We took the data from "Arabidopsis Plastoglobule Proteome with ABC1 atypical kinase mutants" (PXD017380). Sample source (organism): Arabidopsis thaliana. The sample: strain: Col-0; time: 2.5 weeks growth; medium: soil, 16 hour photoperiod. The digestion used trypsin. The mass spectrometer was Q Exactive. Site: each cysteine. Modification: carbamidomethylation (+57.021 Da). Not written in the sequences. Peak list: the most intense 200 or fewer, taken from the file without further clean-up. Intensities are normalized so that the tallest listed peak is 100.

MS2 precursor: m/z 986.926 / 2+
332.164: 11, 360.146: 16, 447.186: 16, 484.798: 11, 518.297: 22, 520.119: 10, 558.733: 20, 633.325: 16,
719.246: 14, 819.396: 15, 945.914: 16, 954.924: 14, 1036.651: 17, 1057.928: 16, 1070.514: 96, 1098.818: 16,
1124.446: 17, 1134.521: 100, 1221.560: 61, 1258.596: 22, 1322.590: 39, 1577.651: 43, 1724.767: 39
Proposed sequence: SPFDGM[Oxidation]TSPAM[Oxidation]WDTLER (confidence 99%)
Molecular formula: C84H125N21O30S2 | Theoretical neutral mass: 1971.8343 Da | Bond coverage: 8 of 16 | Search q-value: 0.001 | Neutral mass: 1971.837 Da
Assigned peaks: 332.164: b3, 447.186: b4, 518.297: y4, 633.325: y5, 819.396: y6, 954.924: p-CH4SO++, 1134.521: y9, 1221.560: y10, 1322.590: y11, 1724.767: y15-CH4SO